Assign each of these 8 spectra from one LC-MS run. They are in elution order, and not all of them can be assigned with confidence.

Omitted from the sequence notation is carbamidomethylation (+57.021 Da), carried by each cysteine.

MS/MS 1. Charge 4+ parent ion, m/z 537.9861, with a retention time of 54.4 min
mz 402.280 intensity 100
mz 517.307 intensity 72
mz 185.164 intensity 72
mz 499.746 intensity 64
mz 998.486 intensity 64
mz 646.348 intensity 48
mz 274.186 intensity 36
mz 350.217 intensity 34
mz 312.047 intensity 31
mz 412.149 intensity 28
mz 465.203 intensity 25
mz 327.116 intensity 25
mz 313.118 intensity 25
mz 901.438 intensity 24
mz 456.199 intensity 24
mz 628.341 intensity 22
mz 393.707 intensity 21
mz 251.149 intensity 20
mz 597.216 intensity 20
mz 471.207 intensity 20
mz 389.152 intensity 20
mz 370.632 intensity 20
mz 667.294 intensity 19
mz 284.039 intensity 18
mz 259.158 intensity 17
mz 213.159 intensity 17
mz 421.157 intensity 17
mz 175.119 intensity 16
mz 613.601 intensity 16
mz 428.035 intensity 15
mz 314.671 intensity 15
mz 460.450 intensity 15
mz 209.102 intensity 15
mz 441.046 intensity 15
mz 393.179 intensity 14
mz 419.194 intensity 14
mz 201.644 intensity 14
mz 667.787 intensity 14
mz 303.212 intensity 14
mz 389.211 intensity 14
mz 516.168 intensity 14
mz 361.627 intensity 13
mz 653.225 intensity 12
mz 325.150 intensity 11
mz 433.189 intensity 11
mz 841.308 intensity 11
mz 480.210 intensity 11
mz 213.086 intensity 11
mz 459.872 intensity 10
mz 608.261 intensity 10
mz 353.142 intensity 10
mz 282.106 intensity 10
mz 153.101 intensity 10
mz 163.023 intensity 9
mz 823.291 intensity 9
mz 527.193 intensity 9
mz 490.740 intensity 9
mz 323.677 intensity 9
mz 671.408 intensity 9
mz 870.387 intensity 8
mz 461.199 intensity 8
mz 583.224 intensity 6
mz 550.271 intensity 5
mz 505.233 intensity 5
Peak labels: no ion series assigned
Interpretation: no confident match

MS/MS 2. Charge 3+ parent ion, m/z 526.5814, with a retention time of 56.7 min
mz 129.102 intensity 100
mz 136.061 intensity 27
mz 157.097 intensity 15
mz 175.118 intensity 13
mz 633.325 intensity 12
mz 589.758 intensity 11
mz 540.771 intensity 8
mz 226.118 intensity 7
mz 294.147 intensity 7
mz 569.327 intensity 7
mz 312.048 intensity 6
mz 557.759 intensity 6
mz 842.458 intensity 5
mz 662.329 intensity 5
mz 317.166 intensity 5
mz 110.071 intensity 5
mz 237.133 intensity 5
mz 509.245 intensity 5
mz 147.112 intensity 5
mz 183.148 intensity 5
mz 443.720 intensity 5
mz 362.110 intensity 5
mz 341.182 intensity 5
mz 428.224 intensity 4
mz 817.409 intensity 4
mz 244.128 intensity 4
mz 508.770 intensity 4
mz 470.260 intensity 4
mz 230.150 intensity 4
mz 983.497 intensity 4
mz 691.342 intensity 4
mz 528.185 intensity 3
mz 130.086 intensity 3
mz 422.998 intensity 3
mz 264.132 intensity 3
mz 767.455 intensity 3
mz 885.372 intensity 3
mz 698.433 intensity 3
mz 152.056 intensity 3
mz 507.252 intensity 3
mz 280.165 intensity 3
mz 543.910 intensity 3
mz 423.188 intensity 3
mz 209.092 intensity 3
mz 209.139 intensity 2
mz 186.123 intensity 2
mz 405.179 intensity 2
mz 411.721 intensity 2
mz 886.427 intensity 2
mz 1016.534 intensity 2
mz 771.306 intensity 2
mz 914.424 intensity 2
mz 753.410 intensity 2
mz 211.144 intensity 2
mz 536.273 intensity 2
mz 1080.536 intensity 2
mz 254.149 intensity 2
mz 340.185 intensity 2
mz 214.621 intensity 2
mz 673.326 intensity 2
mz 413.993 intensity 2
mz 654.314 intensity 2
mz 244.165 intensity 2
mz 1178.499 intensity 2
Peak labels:
ion	m/z
y1	147.112
y2	294.147
y3	423.188
y4	536.273
y5	633.325
y5++	317.166
y7	817.409
y10++	589.758
b2	157.097
y1-NH3	130.086
y2-CH4SO	230.150
y3-H2O	405.179
y5-CH4SO	569.327
y7-CH4SO	753.410
y8-H3PO4	886.427
y8-H3PO4++	443.720
y10-H3PO4	1080.536
y10-H3PO4++	540.771
y10-CH4SO++	557.759
y12-H3PO4++	662.329
a2	129.102
a3	244.128
internal PI-CO	183.148
internal PI	211.144
internal PIE	340.185
internal DKP	341.182
internal PPS[Phospho]	362.110
Interpretation: GVDKPPS[Phospho]PSPIEM[Oxidation]K
Assignment confidence: 95%
Calculated monoisotopic mass: 1576.7208 Da | Species: Rattus norvegicus | Order taken from the database: G1-V2, D3-K4, P5-S7, P8-S9

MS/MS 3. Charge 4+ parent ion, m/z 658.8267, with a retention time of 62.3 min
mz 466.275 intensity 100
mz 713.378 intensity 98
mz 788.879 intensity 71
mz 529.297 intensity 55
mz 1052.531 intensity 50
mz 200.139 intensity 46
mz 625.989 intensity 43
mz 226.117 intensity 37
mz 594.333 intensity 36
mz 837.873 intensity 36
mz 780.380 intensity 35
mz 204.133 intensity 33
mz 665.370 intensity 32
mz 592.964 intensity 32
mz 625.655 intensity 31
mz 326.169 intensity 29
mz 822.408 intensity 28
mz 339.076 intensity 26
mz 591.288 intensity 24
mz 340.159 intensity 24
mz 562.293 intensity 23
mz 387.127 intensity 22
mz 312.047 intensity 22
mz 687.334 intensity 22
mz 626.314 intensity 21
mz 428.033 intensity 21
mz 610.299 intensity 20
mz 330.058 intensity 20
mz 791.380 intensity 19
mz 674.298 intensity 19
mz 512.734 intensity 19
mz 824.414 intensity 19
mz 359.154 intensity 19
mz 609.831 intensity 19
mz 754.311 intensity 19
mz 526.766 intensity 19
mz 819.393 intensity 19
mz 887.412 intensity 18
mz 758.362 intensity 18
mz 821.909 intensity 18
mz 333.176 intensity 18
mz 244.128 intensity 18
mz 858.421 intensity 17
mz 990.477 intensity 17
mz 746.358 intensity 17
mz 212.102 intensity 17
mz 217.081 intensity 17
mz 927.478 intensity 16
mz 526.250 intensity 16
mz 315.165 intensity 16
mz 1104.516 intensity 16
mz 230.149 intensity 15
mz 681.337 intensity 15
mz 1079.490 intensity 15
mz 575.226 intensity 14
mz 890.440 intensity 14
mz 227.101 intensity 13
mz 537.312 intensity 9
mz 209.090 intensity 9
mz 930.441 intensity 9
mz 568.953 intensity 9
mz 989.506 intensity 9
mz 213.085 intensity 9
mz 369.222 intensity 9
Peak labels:
ion	m/z
y2	204.133
y3	333.176
y5	529.297
y7	713.378
y10	1052.531
y10++	526.766
y11++	562.293
y16++	821.909
b2	244.128
b3	359.154
b5	575.226
b6	674.298
b9	990.477
y3-H2O	315.165
y8-NH3	824.414
y18-H2O++	927.478
b2-H2O	226.117
b2-NH3	227.101
b14-H2O++	746.358
b17-H2O++	887.412
internal PVE	326.169
internal PNQ	340.159
internal PEGVHA	591.288
y16++ 13C	822.408
Interpretation: DKDSEVSTKPEGVHAPNQPSPVEGK
Assignment confidence: 90%
Calculated monoisotopic mass: 2631.2776 Da | Species: Rattus norvegicus | Order taken from the database: D1-K2, S4-E5, S7-K9, P10-H14, P16-Q18, P19-S20, P21-V22, G24-K25

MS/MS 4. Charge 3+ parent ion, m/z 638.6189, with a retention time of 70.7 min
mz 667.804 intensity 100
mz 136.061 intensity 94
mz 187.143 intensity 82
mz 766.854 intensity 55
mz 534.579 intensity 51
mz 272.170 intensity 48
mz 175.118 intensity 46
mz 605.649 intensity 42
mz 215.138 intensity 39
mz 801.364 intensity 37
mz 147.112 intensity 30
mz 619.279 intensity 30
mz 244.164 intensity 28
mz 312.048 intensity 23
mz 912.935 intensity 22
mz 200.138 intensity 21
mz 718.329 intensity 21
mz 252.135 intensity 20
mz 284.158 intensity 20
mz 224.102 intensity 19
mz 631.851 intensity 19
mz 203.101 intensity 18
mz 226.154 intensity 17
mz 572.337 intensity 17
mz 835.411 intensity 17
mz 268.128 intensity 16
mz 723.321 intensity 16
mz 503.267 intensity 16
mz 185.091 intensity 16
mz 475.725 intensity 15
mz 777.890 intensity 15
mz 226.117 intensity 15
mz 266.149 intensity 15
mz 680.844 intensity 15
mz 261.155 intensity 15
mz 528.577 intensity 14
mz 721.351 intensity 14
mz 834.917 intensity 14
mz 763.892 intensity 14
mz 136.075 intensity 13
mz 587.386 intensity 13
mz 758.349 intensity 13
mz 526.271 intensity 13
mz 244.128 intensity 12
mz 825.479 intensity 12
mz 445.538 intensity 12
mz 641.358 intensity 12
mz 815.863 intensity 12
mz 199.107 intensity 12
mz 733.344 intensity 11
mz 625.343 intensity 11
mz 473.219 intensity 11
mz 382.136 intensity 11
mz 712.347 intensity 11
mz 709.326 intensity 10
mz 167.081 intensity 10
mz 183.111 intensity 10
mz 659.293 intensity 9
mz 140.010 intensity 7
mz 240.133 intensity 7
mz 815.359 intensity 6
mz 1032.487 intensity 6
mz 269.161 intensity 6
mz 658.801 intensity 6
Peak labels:
ion	m/z
y1	175.118
y4	503.267
y4++	252.135
y8++	475.725
y11++	619.279
y12++	667.804
y13++	718.329
y14++	766.854
b2	215.138
b3	382.136
y12-H2O++	658.801
y13-H2O++	709.326
y15-H3PO4++	801.364
b3-H3PO4	284.158
a2	187.143
Interpretation: TLS[Phospho]PTPSAEGFQDGRDR
Assignment confidence: 99%
Calculated monoisotopic mass: 1912.8316 Da | Species: Rattus norvegicus | Order taken from the database: T1-L2, S7-E9, G10-D13, G14-D16

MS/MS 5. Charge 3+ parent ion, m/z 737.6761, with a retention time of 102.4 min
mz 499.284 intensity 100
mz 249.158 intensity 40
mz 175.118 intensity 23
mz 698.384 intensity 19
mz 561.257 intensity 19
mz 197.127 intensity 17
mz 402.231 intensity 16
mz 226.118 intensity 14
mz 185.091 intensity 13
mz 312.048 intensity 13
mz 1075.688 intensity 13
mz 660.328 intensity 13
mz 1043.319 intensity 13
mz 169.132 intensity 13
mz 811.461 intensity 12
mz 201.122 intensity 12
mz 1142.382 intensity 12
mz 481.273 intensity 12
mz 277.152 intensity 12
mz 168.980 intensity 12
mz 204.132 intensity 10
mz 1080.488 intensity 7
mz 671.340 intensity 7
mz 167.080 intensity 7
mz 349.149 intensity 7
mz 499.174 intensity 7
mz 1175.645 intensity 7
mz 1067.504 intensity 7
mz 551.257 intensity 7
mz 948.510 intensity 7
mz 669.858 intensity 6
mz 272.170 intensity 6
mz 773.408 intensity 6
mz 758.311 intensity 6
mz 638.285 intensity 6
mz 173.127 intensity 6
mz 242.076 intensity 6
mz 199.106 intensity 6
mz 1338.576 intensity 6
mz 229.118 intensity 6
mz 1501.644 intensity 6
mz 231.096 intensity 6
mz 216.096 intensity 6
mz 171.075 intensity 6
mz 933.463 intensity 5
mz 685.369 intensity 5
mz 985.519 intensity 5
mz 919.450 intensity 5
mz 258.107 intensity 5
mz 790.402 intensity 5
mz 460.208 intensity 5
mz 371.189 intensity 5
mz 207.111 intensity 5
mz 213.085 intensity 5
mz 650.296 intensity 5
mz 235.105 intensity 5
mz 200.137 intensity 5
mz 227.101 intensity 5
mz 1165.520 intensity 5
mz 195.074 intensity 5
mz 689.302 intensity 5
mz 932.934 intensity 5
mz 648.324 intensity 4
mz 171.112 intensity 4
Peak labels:
ion	m/z
y2	204.132
y4	402.231
y5	499.284
y7	698.384
y8	811.461
y9	948.510
y12	1175.645
y13++	669.858
b2	277.152
y5-H2O	481.273
a2	249.158
Interpretation: LYS[Phospho]GDQEYGGLHIAQPPTGK
Assignment confidence: 80%
Next best: something unlisted (20%)

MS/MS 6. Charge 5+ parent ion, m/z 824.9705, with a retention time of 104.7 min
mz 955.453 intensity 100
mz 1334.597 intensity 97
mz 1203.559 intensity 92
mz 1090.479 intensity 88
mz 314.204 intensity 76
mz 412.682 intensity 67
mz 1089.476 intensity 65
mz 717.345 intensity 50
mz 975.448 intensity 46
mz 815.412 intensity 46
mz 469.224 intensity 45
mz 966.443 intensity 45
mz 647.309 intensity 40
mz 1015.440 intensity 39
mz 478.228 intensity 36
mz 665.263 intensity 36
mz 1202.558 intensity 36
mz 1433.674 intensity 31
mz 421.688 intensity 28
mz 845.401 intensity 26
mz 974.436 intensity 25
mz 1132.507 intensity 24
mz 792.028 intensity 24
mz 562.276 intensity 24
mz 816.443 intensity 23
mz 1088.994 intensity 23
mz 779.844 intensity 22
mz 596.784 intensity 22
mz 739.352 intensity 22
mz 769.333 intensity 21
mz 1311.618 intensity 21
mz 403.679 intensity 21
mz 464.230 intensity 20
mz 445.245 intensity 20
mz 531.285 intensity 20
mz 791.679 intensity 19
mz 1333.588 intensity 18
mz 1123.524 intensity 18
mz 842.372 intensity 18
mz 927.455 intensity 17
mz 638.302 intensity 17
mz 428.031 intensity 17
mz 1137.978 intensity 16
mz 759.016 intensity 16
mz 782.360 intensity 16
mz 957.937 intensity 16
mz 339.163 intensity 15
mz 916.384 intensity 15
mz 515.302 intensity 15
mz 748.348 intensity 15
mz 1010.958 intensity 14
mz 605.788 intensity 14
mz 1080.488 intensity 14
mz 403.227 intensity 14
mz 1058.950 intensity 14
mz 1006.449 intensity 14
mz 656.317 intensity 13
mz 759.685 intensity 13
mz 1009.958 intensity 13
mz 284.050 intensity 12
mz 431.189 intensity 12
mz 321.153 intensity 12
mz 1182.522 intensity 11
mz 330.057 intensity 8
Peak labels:
ion	m/z
y4	515.302
y9	1006.449
y16++	916.384
y18++	1015.440
y19++	1058.950
y21++	1137.978
b8	842.372
b8++	421.688
b9	955.453
b9++	478.228
b11	1123.524
b11++	562.276
b12++	605.788
b13	1311.618
b13++	656.317
b15++	748.348
y18-H3PO4++	966.443
y19-H3PO4++	1009.958
y21-H3PO4++	1088.994
y22-H3PO4++	1132.507
b8-H2O++	412.682
b9-H2O++	469.224
b12-H2O++	596.784
b13-H2O++	647.309
b15-H2O++	739.352
a9	927.455
Interpretation: SRGEHSSTLPASTPSYTSGTSPTSLS[Phospho]SLEEDSDSSPSRR
Assignment confidence: 25%
Next best: SRGEHSSTLPASTPSYTSGTSPTSLSSLEEDSDSS[Phospho]PSRR (20%); SRGEHSSTLPASTPSYTSGTSPTSLSS[Phospho]LEEDSDSSPSRR (15%); SRGEHSSTLPASTPSYTSGTSPTS[Phospho]LSSLEEDSDSSPSRR (15%); something unlisted (25%)
Likely also present: TLVMLDEQGEQLDR (2+, m/z 823.91): b3 314.204, y3 403.227, b4 445.245, y4 531.285, y6 717.345, y7 845.401, y9 1089.476, y10 1202.558, y11 1333.588

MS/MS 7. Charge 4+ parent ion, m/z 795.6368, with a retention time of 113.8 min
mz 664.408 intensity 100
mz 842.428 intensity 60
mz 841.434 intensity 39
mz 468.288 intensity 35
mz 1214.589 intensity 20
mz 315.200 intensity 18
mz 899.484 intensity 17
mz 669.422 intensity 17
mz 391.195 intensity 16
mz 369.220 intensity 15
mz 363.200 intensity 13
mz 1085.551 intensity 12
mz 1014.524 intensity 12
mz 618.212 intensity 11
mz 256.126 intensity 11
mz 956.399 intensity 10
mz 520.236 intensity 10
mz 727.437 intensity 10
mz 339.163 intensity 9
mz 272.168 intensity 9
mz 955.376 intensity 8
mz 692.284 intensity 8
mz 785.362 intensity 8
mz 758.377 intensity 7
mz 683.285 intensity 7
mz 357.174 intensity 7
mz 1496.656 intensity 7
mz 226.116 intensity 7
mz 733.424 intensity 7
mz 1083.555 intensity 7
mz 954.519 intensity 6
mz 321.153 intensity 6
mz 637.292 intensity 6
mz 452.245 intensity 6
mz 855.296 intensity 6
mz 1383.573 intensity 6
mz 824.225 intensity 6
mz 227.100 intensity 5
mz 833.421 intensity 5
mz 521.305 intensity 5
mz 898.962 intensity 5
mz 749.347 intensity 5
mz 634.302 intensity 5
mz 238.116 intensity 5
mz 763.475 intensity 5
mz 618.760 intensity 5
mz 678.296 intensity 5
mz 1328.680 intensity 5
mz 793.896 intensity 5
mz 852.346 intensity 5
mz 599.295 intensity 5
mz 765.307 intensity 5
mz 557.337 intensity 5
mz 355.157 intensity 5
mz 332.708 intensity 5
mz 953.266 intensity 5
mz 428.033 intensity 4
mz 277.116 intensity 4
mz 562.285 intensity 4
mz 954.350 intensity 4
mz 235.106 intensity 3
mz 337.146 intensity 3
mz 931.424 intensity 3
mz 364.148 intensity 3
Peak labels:
ion	m/z
y3	315.200
y5	557.337
y7	727.437
y9	899.484
y10	1014.524
y11	1085.551
y12	1214.589
y15++	758.377
y16++	793.896
y17++	842.428
y18++	898.962
b7	765.307
b8	852.346
b13	1383.573
b13++	692.284
b14	1496.656
y12-NH3++	599.295
y17-H2O++	833.421
b4-H3PO4	355.157
b12-H2O++	618.760
b13-H2O++	683.285
internal SPA-H2O	238.116
internal SPA	256.126
internal PAST	357.174
internal SFE	364.148
Interpretation: TPSS[Phospho]PSKSPASFEIPASTIEADGDGLNKPAK
Assignment confidence: 40%
Next best: T[Phospho]PSSPSKSPASFEIPASTIEADGDGLNKPAK (20%); TPSSPSKS[Phospho]PASFEIPASTIEADGDGLNKPAK (10%); TPS[Phospho]SPSKSPASFEIPASTIEADGDGLNKPAK (10%); something unlisted (20%)
Species: Rattus norvegicus

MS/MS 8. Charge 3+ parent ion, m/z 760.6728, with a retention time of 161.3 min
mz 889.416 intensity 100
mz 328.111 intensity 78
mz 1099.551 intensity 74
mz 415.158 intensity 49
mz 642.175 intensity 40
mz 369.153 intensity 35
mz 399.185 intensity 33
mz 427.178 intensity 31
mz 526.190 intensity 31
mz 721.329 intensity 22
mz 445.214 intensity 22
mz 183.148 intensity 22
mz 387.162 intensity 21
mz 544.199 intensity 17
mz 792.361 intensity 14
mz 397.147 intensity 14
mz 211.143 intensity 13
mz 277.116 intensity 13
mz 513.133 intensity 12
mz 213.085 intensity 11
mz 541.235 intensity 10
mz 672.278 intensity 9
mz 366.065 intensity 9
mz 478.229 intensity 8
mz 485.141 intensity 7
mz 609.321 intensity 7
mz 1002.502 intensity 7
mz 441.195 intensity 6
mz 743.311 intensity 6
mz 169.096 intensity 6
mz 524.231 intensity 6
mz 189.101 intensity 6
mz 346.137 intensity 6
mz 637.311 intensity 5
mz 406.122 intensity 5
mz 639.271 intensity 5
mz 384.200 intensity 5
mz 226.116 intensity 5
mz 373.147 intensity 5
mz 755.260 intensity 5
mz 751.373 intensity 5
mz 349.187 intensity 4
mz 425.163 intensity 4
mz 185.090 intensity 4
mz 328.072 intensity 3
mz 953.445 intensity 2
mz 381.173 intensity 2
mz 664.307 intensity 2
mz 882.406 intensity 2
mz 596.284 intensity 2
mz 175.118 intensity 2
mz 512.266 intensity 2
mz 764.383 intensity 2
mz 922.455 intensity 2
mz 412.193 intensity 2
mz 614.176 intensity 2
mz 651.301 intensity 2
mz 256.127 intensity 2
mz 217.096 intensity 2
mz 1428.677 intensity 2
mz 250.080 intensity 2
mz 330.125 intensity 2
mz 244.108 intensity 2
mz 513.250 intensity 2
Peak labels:
ion	m/z
y3	349.187
y4	478.229
y5	664.307
y6	721.329
y7	792.361
y8	889.416
y8++	445.214
y9	1002.502
y10	1099.551
y13	1428.677
b3	366.065
b4	513.133
b5	642.175
b6	755.260
b4-H3PO4	415.158
b5-H3PO4	544.199
a4	485.141
internal PA	169.096
internal IP-CO	183.148
internal PD-CO	185.090
internal IP	211.143
internal PD	213.085
internal PAG	226.116
internal GW	244.108
internal FE	277.116
internal PDD	328.111
internal DDV	330.125
internal GWE	373.147
internal PAGW	412.193
internal PDDV	427.178
internal IPDD	441.195
internal PDDVP	524.231
internal PAGWE	541.235
internal PDDVPL	637.311
internal PAGWEM	672.278
Interpretation: [Gln->pyro-Glu]-QS[Phospho]SFEIPDDVPLPAGWEMAK
Assignment confidence: 60%
Next best: [Gln->pyro-Glu]-QSS[Phospho]FEIPDDVPLPAGWEMAK (40%)

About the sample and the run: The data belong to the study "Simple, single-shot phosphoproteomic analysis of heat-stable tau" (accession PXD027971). Species in the dataset: Macaca mulatta and Rattus norvegicus. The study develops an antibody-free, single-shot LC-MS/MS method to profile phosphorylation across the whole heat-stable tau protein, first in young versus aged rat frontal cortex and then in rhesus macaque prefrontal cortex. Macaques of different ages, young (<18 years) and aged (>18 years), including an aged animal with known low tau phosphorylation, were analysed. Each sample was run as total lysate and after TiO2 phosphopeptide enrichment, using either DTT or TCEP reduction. enzyme=trypsin. The measurements were made on Q Exactive.